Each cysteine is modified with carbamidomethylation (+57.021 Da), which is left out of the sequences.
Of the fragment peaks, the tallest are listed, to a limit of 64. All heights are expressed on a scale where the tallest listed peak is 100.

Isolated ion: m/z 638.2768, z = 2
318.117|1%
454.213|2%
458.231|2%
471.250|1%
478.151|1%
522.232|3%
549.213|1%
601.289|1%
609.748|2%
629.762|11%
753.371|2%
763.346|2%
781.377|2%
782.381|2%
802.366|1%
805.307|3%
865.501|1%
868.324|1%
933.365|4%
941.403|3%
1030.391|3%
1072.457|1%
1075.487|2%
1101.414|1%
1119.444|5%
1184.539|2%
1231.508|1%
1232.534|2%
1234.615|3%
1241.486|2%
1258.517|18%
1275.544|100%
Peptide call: RWQFYCCR
Assignment confidence: 99%
Theoretical neutral mass: 1274.5437 Da
Precursor error: -3.7 ppm
Share of listed intensity explained: 70%
Bond coverage: 5 of 7
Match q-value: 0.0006
Neutral mass: 1274.539 Da
Interpreted peaks: {"b3-NH3": 454.213, "y3-NH3": 478.151, "b4-NH3": 601.289, "precursor-NH3 2+": 629.762, "b5": 781.377, "y5": 805.307, "y6": 933.365, "b6": 941.403, "y7": 1119.444, "precursor": 1275.544}

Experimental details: The digest was prepared with trypsin. What were the spectra measured on? timsTOF Pro.